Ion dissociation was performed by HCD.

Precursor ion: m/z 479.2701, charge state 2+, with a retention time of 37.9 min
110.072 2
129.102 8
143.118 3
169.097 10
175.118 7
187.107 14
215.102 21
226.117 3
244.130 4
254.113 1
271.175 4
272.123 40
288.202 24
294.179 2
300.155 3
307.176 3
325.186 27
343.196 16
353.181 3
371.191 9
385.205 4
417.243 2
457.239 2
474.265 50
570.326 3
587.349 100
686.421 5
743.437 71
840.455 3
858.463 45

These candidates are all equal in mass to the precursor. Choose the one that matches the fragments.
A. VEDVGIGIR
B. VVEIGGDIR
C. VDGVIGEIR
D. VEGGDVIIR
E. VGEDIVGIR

Best fit: C
In terms of matched b and y ions, the counts are 3 for A, 3 for B, 12 for C, 3 for D and 3 for E.

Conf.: 99%
Fragment matches:
  175.118 y_1+
  187.107 a_2+
  215.102 b_2+
  244.130 a_3+
  254.113 b_3-H2O+
  271.175 y_2-NH3+
  272.123 b_3+
  288.202 y_2+
  294.179 y_5++
  300.155 int(IGE)
  343.196 a_4+
  353.181 b_4-H2O+
  371.191 b_4+
  385.205 int(DGVI)
  417.243 y_3+
  457.239 y_4-NH3+
  474.265 y_4+
  570.326 y_5-NH3+
  587.349 y_5+
  686.421 y_6+
  743.437 y_7+
  840.455 y_8-H2O+
  858.463 y_8+